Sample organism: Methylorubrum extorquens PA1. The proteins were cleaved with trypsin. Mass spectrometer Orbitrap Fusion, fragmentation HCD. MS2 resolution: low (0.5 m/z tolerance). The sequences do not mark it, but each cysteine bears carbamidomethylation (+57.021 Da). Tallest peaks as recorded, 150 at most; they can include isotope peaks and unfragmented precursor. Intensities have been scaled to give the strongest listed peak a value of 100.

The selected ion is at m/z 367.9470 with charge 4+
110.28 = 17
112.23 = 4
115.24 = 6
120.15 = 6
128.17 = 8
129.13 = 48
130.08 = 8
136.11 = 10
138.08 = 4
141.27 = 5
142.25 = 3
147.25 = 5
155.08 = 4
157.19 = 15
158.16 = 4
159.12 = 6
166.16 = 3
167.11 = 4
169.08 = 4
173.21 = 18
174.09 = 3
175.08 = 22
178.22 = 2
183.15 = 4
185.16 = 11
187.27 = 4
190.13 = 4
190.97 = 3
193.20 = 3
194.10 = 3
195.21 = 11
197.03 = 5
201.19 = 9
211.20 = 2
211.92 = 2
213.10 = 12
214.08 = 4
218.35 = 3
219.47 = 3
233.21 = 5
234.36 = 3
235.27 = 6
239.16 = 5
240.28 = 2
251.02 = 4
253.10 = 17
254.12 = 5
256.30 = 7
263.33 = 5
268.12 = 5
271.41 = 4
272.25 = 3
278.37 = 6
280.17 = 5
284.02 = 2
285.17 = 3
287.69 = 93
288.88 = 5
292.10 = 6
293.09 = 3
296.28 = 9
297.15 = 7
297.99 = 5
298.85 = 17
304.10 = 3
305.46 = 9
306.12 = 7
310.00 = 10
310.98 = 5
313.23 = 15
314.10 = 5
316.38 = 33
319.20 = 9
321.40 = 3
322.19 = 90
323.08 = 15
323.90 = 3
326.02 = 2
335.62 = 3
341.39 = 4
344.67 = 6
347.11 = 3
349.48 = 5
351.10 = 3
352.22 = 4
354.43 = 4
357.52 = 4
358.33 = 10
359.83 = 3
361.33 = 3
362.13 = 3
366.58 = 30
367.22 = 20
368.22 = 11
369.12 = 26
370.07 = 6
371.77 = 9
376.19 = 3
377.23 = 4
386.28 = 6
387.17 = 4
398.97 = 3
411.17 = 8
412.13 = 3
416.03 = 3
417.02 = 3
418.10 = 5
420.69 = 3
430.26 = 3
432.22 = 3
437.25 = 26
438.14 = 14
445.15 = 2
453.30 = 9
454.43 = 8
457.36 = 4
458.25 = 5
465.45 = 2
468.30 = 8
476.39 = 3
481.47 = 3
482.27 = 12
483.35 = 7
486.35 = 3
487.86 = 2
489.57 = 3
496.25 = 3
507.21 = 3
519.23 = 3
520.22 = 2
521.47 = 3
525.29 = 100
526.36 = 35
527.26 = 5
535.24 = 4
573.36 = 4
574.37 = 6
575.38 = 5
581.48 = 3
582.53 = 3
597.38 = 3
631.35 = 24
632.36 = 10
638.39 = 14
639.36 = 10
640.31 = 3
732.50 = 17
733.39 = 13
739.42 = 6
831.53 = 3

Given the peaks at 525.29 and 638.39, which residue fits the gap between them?
The observed gap, 113.10, agrees with the residue mass of leucine or isoleucine (L/I), 113.08.

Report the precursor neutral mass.
The m/z less the proton mass (1.00728), all multiplied by 4, is 1467.759 Da.

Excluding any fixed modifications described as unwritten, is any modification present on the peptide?
No, nothing to report.

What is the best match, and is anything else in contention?
GVRPDIVTGHDFR, 99%

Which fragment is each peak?
120.15 -> F immonium; 129.13 -> a2; 175.08 -> y1; 287.69 -> y4++; 313.23 -> b3; 316.38 -> y5++; 322.19 -> y2; 437.25 -> y3; 525.29 -> b5; 526.36 -> b5 13C; 631.35 -> y5; 632.36 -> y5 13C; 638.39 -> b6; 732.50 -> y6; 831.53 -> y7

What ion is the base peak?
The signal at m/z 525.29 is annotated b5: the first 5 residues (GVRPD), charge 1+.